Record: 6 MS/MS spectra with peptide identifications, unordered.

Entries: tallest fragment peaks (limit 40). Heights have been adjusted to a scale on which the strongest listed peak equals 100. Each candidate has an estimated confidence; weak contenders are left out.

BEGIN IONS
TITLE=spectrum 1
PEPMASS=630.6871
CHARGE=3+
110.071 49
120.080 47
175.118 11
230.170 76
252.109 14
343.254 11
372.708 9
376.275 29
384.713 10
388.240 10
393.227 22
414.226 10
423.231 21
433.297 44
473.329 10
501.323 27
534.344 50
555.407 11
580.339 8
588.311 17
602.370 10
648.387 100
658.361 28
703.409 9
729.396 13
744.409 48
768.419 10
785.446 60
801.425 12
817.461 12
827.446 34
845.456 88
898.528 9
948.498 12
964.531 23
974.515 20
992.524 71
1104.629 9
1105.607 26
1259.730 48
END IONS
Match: (+229.16)-ASLENTFIHNTGK(+229.16) (99%)
Theoretical neutral mass: 1889.0413 Da; Mass error: -0.9 ppm; From protein: Receptor-type tyrosine-protein phosphatase zeta (Ptprz1, B9EKR1)
Interpreted peaks: immonium H = 110.071, immonium F = 120.080, intact tag = 230.170, internal-HN = 252.109, y1 = 376.275, y5-NH3++ = 384.713, b2 = 388.240, y5++ = 393.227, y2 = 433.297, a3 = 473.329, b3 = 501.323, y3 = 534.344, y4 = 648.387, b5 = 744.409, y5-NH3 = 768.419, y5 = 785.446, a6 = 817.461, b6-H2O = 827.446, b6 = 845.456, y6 = 898.528, a7 = 964.531, b7-H2O = 974.515, b7 = 992.524, b8 = 1105.607

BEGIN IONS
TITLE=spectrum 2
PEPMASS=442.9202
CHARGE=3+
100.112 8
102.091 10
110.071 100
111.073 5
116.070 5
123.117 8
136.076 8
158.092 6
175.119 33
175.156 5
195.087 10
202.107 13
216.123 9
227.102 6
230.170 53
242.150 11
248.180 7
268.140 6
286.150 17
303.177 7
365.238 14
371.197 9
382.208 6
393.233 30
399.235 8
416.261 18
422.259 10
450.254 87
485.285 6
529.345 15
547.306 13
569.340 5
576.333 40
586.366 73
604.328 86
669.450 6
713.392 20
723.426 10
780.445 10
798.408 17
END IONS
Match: (+229.16)-YGPGHGLLQR (99%)
Theoretical neutral mass: 1325.7407 Da; Mass error: -1.5 ppm; From protein: FRAS1-related extracellular matrix protein 2 (Frem2, Q6NVD0)
Interpreted peaks: immonium H = 110.071, immonium H isotope = 111.073, immonium Y = 136.076, y1-NH3 = 158.092, y1 = 175.119, internal-GH = 195.087, intact tag = 230.170, internal-LQ = 242.150, y2-NH3 = 286.150, y2 = 303.177, a1 = 365.238, b5++ = 371.197, b1 = 393.233, y3-NH3 = 399.235, y3 = 416.261, a2 = 422.259, b2 = 450.254, y4 = 529.345, b3 = 547.306, y5-NH3 = 569.340, a4 = 576.333, y5 = 586.366, b4 = 604.328, y6 = 723.426, y7 = 780.445, b6 = 798.408

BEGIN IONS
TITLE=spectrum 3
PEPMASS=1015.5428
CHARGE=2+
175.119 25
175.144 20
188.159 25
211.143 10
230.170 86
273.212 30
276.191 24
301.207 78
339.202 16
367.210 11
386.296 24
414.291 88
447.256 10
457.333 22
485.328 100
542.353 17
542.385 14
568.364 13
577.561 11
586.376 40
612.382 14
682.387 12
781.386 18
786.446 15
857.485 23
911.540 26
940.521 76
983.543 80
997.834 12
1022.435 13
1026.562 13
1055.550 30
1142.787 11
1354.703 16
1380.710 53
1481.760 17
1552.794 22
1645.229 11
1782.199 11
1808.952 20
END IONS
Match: (+229.16)-ALATPLDDM(+15.99)ASSPIQVR (99%)
Theoretical neutral mass: 2029.0717 Da; Mass error: -0.3 ppm
Interpreted peaks: y1 = 175.119, internal-PL = 211.143, intact tag = 230.170, a1 = 273.212, b1 = 301.207, internal-PIQ = 339.202, a2 = 386.296, b2 = 414.291, a3 = 457.333, b3 = 485.328, b4-H2O = 568.364, b4 = 586.376, y5 = 612.382, y6-NH3 = 682.387, y7 = 786.446, y8 = 857.485, b7 = 911.540, y9-CH4SO = 940.521, precursor-CH4SO++ = 983.543, b8 = 1026.562, y10-CH4SO = 1055.550, b12-CH4SO = 1354.703, y13-CH4SO = 1380.710, y14-CH4SO = 1481.760, y15-CH4SO = 1552.794

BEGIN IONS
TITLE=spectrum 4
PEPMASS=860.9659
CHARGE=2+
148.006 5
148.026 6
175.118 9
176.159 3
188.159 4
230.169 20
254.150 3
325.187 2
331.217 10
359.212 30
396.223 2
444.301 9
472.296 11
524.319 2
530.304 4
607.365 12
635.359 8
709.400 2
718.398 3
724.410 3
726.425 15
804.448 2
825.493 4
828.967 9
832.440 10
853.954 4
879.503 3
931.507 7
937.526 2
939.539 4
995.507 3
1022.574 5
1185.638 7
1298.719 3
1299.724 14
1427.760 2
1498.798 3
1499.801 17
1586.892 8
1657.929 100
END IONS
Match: (+229.16)-EIYM(+15.99)NVPVGAAGVR (99%)
Theoretical neutral mass: 1719.9181 Da; Mass error: -0.5 ppm; From protein: APOBEC1 complementation factor (A1cf, Q5YD48)
Interpreted peaks: y1 = 175.118, intact tag = 230.169, internal-PVG = 254.150, internal-PVGA = 325.187, a1 = 331.217, b1 = 359.212, internal-PVGAA = 396.223, a2 = 444.301, b2 = 472.296, y6 = 530.304, a3 = 607.365, b3 = 635.359, y8-NH3 = 709.400, b4-CH4SO = 718.398, y8 = 726.425, y9 = 825.493, precursor-CH4SO++ = 828.967, b5-CH4SO = 832.440, b6-CH4SO = 931.507, y10 = 939.539, b6 = 995.507, y11-CH4SO = 1022.574, y12-CH4SO = 1185.638, y13-CH4SO = 1298.719

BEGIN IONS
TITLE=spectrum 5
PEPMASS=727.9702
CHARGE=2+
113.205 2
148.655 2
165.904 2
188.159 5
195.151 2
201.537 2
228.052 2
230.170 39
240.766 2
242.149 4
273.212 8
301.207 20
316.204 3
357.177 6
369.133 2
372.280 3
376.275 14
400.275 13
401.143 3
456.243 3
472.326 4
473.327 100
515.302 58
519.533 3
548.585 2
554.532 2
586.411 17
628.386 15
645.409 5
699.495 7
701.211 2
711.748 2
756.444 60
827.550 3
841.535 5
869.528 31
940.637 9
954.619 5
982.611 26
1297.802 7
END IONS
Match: (+229.16)-AVDLQILPK(+229.16) (99%)
Theoretical neutral mass: 1453.9274 Da; Mass error: -1.1 ppm; From protein: Large ribosomal subunit protein eL6 (Rpl6, P47911)
Interpreted peaks: intact tag = 230.170, internal-LQ = 242.149, a1 = 273.212, b1 = 301.207, internal-DLQ = 357.177, a2 = 372.280, y1 = 376.275, b2 = 400.275, internal-VDLQ = 456.243, y2 = 473.327, b3 = 515.302, y3 = 586.411, b4 = 628.386, y4 = 699.495, b5 = 756.444, y5 = 827.550, a6 = 841.535, b6 = 869.528, y6 = 940.637, a7 = 954.619, b7 = 982.611

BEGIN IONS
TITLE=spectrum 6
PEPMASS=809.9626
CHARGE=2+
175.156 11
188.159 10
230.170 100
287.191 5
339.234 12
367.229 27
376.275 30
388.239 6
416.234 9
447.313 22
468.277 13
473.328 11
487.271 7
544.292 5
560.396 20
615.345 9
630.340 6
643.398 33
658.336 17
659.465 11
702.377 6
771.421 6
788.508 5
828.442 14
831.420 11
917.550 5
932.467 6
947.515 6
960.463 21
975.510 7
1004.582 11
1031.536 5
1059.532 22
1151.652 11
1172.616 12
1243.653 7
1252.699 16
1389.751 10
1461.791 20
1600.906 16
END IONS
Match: (+229.16)-HTFSEEVLAK(+229.16) (99%)
Theoretical neutral mass: 1617.9132 Da; Mass error: -1.6 ppm; From protein: Pentatricopeptide repeat-containing protein 2, mitochondrial (Ptcd2, Q8R3K3)
Interpreted peaks: intact tag = 230.170, a1 = 339.234, b1 = 367.229, y1 = 376.275, y2 = 447.313, b2 = 468.277, y3 = 560.396, b3 = 615.345, y4 = 659.465, b4 = 702.377, y5 = 788.508, b5 = 831.420, y6 = 917.550, a6 = 932.467, b6 = 960.463, y7 = 1004.582, a7 = 1031.536, b7 = 1059.532, y8 = 1151.652, b8 = 1172.616, b9 = 1243.653, y9 = 1252.699

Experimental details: Sample source (organism): Mus musculus. Digestion of the proteins employed trypsin. The spectra were recorded on Orbitrap Fusion Lumos.